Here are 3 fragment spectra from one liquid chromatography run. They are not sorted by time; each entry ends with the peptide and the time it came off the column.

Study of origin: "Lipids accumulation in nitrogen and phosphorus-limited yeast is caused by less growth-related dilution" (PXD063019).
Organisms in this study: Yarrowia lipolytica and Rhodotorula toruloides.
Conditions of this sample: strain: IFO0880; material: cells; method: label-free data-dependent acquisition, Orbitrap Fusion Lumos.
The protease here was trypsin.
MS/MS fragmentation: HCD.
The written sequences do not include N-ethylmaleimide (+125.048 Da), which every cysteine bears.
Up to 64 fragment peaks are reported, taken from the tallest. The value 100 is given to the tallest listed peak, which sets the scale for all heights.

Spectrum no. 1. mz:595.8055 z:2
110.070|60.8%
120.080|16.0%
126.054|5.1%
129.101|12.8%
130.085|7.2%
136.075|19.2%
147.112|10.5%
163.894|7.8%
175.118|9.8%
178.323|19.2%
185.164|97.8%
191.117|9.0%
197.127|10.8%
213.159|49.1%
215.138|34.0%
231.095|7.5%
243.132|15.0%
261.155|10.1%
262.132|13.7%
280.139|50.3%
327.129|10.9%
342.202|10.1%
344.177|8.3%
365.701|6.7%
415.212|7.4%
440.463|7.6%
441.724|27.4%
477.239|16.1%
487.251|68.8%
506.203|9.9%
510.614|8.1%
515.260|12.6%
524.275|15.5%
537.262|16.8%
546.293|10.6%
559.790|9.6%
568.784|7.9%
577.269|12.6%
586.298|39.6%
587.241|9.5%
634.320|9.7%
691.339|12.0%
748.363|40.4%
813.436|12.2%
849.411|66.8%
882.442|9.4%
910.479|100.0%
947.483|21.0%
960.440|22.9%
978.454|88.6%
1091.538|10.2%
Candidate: VLQ(+0.98)TGGFPEGGK [0.99]
Interpreted peaks:
147.112  y1
261.155  y3
487.251  y5
634.320  y6
691.339  y7
748.363  y8
849.411  y9
978.454  y10
1091.538  y11
213.159  b2
342.202  b3
129.101  y1-H2O
130.085  y1-NH3
960.440  y10-H2O
537.262  y11-H2O(2+)
185.164  a2
215.138  LQ(+0.98)-CO internal
243.132  LQ(+0.98) internal
120.080  imm. F
Recorded at 41.3 min

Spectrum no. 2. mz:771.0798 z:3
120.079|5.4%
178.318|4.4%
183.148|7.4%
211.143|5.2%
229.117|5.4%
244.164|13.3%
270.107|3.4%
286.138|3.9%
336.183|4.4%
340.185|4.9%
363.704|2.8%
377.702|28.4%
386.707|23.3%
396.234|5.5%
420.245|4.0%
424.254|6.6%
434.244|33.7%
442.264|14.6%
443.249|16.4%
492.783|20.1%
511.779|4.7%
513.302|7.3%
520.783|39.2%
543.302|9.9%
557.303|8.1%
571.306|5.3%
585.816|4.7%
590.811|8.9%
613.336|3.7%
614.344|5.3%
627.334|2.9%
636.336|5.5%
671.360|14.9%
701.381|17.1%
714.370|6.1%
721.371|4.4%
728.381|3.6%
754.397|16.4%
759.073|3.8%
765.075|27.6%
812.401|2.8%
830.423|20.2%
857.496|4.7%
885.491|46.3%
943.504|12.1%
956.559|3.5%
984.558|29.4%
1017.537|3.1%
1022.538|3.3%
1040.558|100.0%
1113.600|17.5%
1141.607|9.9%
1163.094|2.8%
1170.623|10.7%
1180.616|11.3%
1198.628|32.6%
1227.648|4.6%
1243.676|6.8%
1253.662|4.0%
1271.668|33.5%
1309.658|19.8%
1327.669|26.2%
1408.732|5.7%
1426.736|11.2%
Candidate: RAPAFQTLVEGTPLESTAPTPK [0.99]
Interpreted peaks:
244.164  y2
442.264  y4
513.302  y5
614.344  y6
701.381  y7
830.423  y8
943.504  y9
1040.558  y10
520.783  y10(2+)
1141.607  y11
571.306  y11(2+)
1198.628  y12
1327.669  y13
1426.736  y14
396.234  b4
543.302  b5
671.360  b6
336.183  b6(2+)
386.707  b7(2+)
885.491  b8
443.249  b8(2+)
984.558  b9
492.783  b9(2+)
1113.600  b10
557.303  b10(2+)
1170.623  b11
585.816  b11(2+)
1271.668  b12
636.336  b12(2+)
424.254  y4-H2O
1022.538  y10-H2O
511.779  y10-H2O(2+)
1180.616  y12-H2O
590.811  y12-H2O(2+)
1309.658  y13-H2O
1408.732  y14-H2O
754.397  b7-H2O
377.702  b7-H2O(2+)
434.244  b8-H2O(2+)
1253.662  b12-H2O
627.334  b12-H2O(2+)
857.496  a8
956.559  a9
1243.676  a12
765.075  prec-H2O(3+)
183.148  PL-CO internal
211.143  PL internal
229.117  VE internal
286.138  VEG internal
340.185  PLE internal
120.079  imm. F
Recorded at 68.0 min

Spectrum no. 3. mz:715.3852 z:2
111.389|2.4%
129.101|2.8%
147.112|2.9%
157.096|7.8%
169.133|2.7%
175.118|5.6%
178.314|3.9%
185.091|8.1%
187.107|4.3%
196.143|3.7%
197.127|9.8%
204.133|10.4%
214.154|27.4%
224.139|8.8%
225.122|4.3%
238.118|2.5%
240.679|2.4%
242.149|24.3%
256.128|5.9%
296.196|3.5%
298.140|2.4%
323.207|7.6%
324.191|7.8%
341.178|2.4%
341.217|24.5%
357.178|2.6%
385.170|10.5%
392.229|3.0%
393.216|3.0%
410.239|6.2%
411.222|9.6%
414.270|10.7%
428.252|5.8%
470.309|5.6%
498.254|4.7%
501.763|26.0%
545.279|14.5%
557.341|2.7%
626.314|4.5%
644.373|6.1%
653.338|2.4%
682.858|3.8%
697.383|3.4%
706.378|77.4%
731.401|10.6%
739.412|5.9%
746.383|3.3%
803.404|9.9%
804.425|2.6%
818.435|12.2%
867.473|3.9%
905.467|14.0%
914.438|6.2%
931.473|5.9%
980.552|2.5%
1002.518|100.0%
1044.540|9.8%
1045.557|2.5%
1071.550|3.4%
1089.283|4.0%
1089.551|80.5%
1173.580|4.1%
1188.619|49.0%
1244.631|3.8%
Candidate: QLVSPSSSSSPVVR [0.99]
Interpreted peaks:
175.118  y1
470.309  y4
557.341  y5
644.373  y6
731.401  y7
818.435  y8
905.467  y9
1002.518  y10
501.763  y10(2+)
1089.551  y11
545.279  y11(2+)
1188.619  y12
242.149  b2
341.217  b3
428.252  b4
1071.550  y11-H2O
224.139  b2-H2O
225.122  b2-NH3
323.207  b3-H2O
324.191  b3-NH3
410.239  b4-H2O
411.222  b4-NH3
214.154  a2
706.378  prec-H2O(2+)
157.096  SP-CO internal
169.133  PV-CO internal
185.091  SP internal
187.107  VS internal
197.127  PV internal
296.196  PVV internal
Recorded at 39.2 min